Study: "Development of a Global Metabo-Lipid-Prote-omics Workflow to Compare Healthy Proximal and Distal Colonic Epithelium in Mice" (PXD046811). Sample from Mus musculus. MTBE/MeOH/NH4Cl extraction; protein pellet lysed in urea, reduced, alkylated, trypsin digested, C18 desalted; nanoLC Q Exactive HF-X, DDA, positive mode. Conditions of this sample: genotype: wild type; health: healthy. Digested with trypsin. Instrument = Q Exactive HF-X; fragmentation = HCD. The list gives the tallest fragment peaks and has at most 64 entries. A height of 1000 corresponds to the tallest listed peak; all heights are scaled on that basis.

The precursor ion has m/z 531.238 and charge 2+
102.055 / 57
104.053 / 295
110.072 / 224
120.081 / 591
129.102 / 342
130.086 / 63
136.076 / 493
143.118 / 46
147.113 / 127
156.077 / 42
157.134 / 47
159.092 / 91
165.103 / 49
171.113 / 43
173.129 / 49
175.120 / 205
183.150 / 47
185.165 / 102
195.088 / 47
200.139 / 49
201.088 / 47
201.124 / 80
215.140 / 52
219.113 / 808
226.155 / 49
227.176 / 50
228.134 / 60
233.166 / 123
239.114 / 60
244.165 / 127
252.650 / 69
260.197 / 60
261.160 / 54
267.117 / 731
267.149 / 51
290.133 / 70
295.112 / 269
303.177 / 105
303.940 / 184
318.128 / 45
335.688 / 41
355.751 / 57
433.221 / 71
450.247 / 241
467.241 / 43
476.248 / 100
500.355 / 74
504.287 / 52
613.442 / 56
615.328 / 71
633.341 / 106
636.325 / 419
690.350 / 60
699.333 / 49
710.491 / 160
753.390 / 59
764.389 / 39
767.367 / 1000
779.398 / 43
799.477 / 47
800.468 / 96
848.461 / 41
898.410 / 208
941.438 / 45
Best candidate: YMMWFQR
Confidence: 0.99
Molecular formula: C50H68N12O10S2; Intensity explained: 52%; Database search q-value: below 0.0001; Precursor neutral mass: 1060.461 Da
Peak assignments:
mz,ion
104.053,imm. M
120.081,imm. F
136.076,imm. Y
159.092,imm. W
175.120,y1
267.117,a2
290.133,internal-MW-CO
295.112,b2
303.177,y2
318.128,internal-MW
433.221,y3-NH3
450.247,y3
636.325,y4
767.367,y5
898.410,y6